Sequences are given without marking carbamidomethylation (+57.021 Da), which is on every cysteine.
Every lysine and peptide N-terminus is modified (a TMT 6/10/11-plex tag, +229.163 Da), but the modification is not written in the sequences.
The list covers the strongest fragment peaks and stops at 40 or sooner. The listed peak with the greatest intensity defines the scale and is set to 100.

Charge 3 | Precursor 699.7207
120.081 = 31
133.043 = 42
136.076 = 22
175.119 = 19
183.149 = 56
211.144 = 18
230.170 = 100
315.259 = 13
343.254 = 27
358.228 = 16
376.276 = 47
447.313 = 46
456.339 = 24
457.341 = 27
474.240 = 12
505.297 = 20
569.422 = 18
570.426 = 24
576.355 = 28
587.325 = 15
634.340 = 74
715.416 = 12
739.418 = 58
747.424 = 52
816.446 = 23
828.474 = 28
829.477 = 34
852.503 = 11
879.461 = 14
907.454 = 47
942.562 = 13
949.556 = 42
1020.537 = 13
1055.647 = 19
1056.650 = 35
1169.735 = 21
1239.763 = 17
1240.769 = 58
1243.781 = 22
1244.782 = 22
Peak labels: immonium F (120.081), immonium C(cam) (133.043), immonium Y (136.076), int(PI-CO) (183.149), int(PI) (211.144), intact tag (230.170), b1 (358.228), y1 (376.276), y2 (447.313), b2 (505.297), y3 (576.355), b3 (634.340), y4 (739.418), b4 (747.424), y5 (852.503), a5 (879.461), b5 (907.454), y6 (949.556), b6 (1020.537)
Best hit: QFELCLQPIYEAK
Reliability: confident, 99%
Modifications: only the fixed ones; Explained intensity: 60%; Bonds covered: 12 of 12; Source protein: Rough deal protein (rod, O96695)

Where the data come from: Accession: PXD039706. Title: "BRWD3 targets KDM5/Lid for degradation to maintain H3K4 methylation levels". Source organism: Drosophila melanogaster. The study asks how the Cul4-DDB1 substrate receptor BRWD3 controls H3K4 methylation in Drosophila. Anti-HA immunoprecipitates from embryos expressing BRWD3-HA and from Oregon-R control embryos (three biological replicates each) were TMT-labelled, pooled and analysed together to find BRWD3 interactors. Recorded for this sample: material: embryos; time: 18-24 h after egg laying; extract: anti-HA immunoprecipitation; mixed conditions: BRWD3-HA IP and Oregon-R control IP, 3 replicates each. Protein cleavage by trypsin. Instrument: Orbitrap Fusion (fragmentation by HCD).